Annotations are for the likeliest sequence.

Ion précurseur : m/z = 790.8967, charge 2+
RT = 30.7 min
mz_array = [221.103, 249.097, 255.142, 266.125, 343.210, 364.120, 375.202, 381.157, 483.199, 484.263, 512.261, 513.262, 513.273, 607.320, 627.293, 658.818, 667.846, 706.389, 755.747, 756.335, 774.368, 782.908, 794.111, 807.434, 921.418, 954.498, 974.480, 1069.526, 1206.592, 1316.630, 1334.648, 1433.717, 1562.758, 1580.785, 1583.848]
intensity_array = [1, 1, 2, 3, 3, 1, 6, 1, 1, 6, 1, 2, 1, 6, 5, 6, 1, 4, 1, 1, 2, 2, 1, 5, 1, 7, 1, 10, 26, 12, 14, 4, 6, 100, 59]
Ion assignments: y2-NH3 255.14, y3 343.21, b3 375.20, a4 484.26, b4 512.26, y5 607.32, b5 627.29, y11-H2O++ 658.82, y6 706.39, y7 807.43, y8 954.50, b8 974.48, y9 1069.53, y10 1206.59, y11-H2O 1316.63, y11 1334.65, y12 1433.72, precursor 1580.79
Best candidate: FVQHDFTVTYAPR
P(correct): 0.99
Mods: none
Elemental formula: C74H105N19O20
Theoretical neutral mass: 1579.7783 Da
Error: +0.3 ppm
Explained intensity: 72%
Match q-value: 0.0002
Organism: Caulobacter vibrioides
Peptide ends: one end was not made by the enzyme

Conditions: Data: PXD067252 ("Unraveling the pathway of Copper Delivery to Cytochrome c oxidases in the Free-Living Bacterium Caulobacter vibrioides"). Taxonomy: Caulobacter vibrioides NA1000. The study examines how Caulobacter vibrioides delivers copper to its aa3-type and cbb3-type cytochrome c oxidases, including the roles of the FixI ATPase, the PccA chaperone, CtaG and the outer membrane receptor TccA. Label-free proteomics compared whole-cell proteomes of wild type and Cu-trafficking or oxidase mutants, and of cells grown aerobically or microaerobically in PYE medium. Sample details: strain: NA1000; material: whole cells. The sample was digested using trypsin. These spectra were measured on timsTOF Pro.